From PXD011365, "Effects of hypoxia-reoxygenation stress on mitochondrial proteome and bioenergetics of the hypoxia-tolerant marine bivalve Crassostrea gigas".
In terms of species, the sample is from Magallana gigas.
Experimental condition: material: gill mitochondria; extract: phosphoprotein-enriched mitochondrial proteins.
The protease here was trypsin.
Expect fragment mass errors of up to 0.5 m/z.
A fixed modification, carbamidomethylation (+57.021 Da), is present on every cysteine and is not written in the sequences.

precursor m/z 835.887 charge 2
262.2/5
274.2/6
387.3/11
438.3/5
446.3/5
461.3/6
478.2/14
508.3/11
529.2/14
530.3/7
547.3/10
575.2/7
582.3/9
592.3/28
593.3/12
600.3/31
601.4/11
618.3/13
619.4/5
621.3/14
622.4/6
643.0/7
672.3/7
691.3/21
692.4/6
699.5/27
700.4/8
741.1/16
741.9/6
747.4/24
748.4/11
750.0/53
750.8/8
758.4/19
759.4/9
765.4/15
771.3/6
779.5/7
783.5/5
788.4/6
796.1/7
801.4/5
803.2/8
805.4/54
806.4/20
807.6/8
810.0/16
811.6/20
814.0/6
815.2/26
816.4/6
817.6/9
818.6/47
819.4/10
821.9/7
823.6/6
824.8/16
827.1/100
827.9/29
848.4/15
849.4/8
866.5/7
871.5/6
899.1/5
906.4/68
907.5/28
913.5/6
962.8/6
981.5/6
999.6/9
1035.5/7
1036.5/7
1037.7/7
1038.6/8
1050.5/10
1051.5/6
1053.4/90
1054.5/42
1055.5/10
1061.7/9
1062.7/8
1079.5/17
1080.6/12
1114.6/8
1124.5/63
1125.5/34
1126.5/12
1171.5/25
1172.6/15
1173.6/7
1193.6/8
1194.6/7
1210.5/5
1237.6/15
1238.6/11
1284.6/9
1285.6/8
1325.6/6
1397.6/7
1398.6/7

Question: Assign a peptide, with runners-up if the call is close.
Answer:
#1 TATCLAFTNVNSEDK - 0.99

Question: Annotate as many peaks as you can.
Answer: 262.2 y2; 478.2 y4; 592.3 y5; 691.3 y6; 805.4 y7; 906.4 y8; 1053.4 y9; 1124.5 y10; 1237.6 y11; 1397.6 y12; 699.5 y12(2+); 750.0 y13(2+); 274.2 b3; 547.3 b5; 618.3 b6; 765.4 b7; 866.5 b8; 1079.5 b10; 1193.6 b11; 575.2 y5-NH3; 788.4 y7-NH3; 1035.5 y9-H2O; 529.2 b5-H2O; 600.3 b6-H2O; 747.4 b7-H2O; 848.4 b8-H2O; 827.1 precursor-H2O(2+); 530.3 b5-H2O iso1; 593.3 y5 iso1; 601.4 b6-H2O iso1; 692.4 y6 iso1; 748.4 b7-H2O iso1; 806.4 y7 iso1; 849.4 b8-H2O iso1; 907.5 y8 iso1; 1054.5 y9 iso1; 1080.6 b10 iso1; 1125.5 y10 iso1; 1194.6 b11 iso1; 1238.6 y11 iso1; 1398.6 y12 iso1